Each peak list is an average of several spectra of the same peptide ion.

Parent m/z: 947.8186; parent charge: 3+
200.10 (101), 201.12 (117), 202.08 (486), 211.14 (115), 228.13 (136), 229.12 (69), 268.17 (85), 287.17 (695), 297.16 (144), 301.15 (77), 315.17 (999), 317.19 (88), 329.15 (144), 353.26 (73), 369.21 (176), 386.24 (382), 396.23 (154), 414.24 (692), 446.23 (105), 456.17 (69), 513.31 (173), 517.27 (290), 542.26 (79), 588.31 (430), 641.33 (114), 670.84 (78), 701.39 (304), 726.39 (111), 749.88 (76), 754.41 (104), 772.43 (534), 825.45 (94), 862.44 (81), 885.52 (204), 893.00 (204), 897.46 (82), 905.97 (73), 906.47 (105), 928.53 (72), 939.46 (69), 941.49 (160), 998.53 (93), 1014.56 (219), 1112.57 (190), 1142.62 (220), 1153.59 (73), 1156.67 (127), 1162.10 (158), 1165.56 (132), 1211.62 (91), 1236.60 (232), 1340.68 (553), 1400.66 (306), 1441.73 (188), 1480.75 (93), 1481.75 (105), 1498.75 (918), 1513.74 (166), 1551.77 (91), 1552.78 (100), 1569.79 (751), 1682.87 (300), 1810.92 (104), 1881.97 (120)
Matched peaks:
* 200.10 = int(AQ)
* 201.12 = int(DI-CO)
* 202.08 = b3
* 228.13 = int(GGL)
* 229.12 = int(DI)
* 287.17 = a4
* 297.16 = b4-H2O
* 315.17 = b4
* 317.19 = y3
* 329.15 = int(VND)
* 386.24 = a5
* 396.23 = b5-H2O
* 414.24 = b5
* 446.23 = y4
* 517.27 = y5
* 588.31 = y6
* 701.39 = y7
* 772.43 = y8
* 885.52 = y9
* 1014.56 = y10
* 1142.62 = y11
* 1340.68 = y26-NH3^2+
* 1552.78 = b16-H2O
Proposed peptides:
  SGGLVVNDIAQLAGMS[+57.0215]EQEIALAAEAAR - 90%
Mods: carbamidomethylation on S16
Monoisotopic mass: 2840.4338 Da
Intensity explained: 52%
Backbone bonds with an ion: 12 of 27
Protein match: Dipeptidyl carboxypeptidase (dcp, P24171)
Organism: Escherichia coli

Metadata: Sample: Escherichia coli. Frag. method: HCD.